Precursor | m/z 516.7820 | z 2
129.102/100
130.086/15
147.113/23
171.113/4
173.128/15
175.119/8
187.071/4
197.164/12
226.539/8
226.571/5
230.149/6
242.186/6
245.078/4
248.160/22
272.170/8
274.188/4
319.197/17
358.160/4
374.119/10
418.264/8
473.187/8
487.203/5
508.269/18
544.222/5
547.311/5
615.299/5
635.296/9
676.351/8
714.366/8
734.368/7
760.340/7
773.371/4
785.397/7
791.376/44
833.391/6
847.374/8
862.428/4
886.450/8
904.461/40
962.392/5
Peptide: KLDEEVATK
Confidence in the match: 0.99
PTMs: none
Precursor error: -0.4 ppm
Intensity explained: 77%
Cleavages seen: 8 of 8
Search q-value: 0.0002
Protein's organism: Fervidobacterium changbaicum
Interpreted peaks: y1-H2O (129.102); y1-NH3 (130.086); y1 (147.113); int. VA (171.113); y2-H2O (230.149); b2 (242.186); int. DE (245.078); y2 (248.160); y3 (319.197); int. LDE (358.160); int. DEE (374.119); y4 (418.264); int. DEEV (473.187); int. LDEE (487.203); parent-NH3²⁺ (508.269); y5 (547.311); b5 (615.299); y6 (676.351); b6 (714.366); y7-H2O (773.371); b7 (785.397); y7 (791.376); b8 (886.450); y8 (904.461)

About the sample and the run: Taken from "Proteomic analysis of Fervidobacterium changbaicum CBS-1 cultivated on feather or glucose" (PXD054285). The material is from Fervidobacterium changbaicum. Sample details: strain: CBS-1; genome: CP026721. The protease used was trypsin. Data were collected on Orbitrap Exploris 480.